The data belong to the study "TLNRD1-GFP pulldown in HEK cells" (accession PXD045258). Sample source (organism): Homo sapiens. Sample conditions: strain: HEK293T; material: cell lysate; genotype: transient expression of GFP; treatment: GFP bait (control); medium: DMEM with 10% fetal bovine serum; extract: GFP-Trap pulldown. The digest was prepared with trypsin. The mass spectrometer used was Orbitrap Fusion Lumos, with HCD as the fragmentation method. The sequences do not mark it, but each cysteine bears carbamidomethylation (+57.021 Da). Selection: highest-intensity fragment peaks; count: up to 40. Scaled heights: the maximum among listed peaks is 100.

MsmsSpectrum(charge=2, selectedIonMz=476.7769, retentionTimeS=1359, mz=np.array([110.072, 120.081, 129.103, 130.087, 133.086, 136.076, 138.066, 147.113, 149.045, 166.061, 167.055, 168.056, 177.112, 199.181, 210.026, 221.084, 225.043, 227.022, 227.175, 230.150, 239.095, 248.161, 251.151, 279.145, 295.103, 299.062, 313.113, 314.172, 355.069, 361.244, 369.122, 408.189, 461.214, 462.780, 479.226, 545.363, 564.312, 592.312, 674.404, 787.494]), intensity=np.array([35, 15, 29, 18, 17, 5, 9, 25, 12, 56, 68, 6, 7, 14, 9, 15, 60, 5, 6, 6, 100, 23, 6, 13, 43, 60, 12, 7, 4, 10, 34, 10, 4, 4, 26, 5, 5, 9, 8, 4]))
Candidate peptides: {"[+27.9949]-HLEAILTK": "90%"}
Modifications: formylation on the N-terminus
Monoisotopic mass: 951.5389 Da
Protein match: HEAT repeat-containing protein 1 (HEATR1, Q9H583)
Location: 378-385
Organism: Homo sapiens
Measured neutral mass: 951.539 Da
Order not shown by the fragments: none
Fragment matches: imm H = 110.072; y1-H2O = 129.103; y1-NH3 = 130.087; a1 = 138.066; y1 = 147.113; b1 = 166.061; y2-H2O = 230.150; y2 = 248.161; a2 = 251.151; b2 = 279.145; LEA internal = 314.172; y3 = 361.244; b3 = 408.189; b4-H2O = 461.214; b4 = 479.226; y5 = 545.363; a5 = 564.312; b5 = 592.312; y6 = 674.404; y7 = 787.494